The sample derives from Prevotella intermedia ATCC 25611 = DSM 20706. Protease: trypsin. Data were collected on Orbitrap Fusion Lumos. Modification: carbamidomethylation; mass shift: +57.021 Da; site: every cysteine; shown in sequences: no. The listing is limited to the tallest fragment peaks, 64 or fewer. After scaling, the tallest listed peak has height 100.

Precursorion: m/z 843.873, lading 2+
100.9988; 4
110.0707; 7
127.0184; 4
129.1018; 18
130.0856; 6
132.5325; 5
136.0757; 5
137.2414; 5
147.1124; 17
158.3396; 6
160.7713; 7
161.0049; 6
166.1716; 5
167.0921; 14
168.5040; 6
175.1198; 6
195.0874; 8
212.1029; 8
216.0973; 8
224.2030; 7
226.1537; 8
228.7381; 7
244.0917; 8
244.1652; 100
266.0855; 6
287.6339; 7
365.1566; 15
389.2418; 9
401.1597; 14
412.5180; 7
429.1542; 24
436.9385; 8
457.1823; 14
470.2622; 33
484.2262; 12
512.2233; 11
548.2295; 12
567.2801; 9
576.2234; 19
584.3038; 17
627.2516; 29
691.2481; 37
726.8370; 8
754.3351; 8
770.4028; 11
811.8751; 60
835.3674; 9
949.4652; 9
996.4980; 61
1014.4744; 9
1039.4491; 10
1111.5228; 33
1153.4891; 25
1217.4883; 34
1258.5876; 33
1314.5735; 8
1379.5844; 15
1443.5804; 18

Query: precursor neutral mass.
In daltons, 1685.731, from (m/z − 1.00728) × 2.

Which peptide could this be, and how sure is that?
SM[Oxidation]GHFDPESVNPEPK
How sure: 98%
Lower-ranked matches: nothing close

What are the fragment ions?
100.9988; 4 n/a
110.0707; 7 immonium H
127.0184; 4 n/a
129.1018; 18 y1-H2O
130.0856; 6 y1-NH3
132.5325; 5 n/a
136.0757; 5 n/a
137.2414; 5 n/a
147.1124; 17 y1
158.3396; 6 n/a
160.7713; 7 n/a
161.0049; 6 n/a
166.1716; 5 n/a
167.0921; 14 internal GH-CO
168.5040; 6 n/a
175.1198; 6 n/a
195.0874; 8 internal GH
212.1029; 8 internal NP
216.0973; 8 n/a
224.2030; 7 n/a
226.1537; 8 y2-H2O
228.7381; 7 n/a
244.0917; 8 n/a
244.1652; 100 y2
266.0855; 6 n/a
287.6339; 7 n/a
365.1566; 15 b4-CH4SO
389.2418; 9 n/a
401.1597; 14 a4
412.5180; 7 n/a
429.1542; 24 b4
436.9385; 8 n/a
457.1823; 14 internal GHFD
470.2622; 33 y4
484.2262; 12 n/a
512.2233; 11 b5-CH4SO
548.2295; 12 a5
567.2801; 9 y5-NH3
576.2234; 19 b5
584.3038; 17 y5
627.2516; 29 b6-CH4SO
691.2481; 37 b6
726.8370; 8 y13 2+
754.3351; 8 n/a
770.4028; 11 y7
811.8751; 60 parent-CH4SO 2+
835.3674; 9 parent-NH3 2+
949.4652; 9 n/a
996.4980; 61 y9
1014.4744; 9 n/a
1039.4491; 10 b10-CH4SO
1111.5228; 33 y10
1153.4891; 25 b11-CH4SO
1217.4883; 34 b11
1258.5876; 33 y11
1314.5735; 8 n/a
1379.5844; 15 b13-CH4SO
1443.5804; 18 b13

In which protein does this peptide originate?
Outer membrane protein assembly factor BamA (CTI18_02300, A0A2G8I9N9), residues 423 to 437 (not unique: other genes encoding it, 12).

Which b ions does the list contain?
b4, b5, b6, b11 and b13.